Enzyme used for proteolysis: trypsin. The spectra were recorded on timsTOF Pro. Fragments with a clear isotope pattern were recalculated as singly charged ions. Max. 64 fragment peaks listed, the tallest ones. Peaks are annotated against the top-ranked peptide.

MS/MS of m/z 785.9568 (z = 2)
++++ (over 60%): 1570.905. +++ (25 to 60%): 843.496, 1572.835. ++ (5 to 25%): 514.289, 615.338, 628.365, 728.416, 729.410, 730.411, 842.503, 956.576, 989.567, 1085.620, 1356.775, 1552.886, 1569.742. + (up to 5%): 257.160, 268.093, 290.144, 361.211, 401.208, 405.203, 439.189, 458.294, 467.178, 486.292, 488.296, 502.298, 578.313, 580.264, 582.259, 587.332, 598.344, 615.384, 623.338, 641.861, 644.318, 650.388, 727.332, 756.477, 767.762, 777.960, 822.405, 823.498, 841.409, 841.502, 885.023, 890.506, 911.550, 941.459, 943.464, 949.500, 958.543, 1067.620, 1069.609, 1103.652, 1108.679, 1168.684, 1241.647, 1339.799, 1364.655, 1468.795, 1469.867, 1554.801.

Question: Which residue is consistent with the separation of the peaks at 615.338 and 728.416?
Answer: The gap amounts to 113.078; the matching residue is leucine or isoleucine (L/I) at residue mass 113.084.

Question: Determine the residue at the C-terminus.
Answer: Arginine (R)

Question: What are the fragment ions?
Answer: {"y2": 290.144, "y4": 502.298, "y5": 615.384, "y6": 730.411, "y7": 843.496, "y8": 956.576, "y9": 1085.620, "y10^2": 650.388, "y11": 1356.775, "y12": 1469.867, "b4": 486.292, "b5": 615.338, "b6": 728.416, "b7": 841.502, "b9": 1069.609, "b10": 1168.684, "y9-H2O": 1067.620, "y10-NH3^2": 641.861, "b7-H2O": 823.498, "a4": 458.294, "precursor": 1570.905, "IGK[+86.0368]E internal": 514.289}

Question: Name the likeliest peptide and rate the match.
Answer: TIGK[+86.0368]EIIDLVLDR
Assignment confidence: probable, 90%
Alternatives: -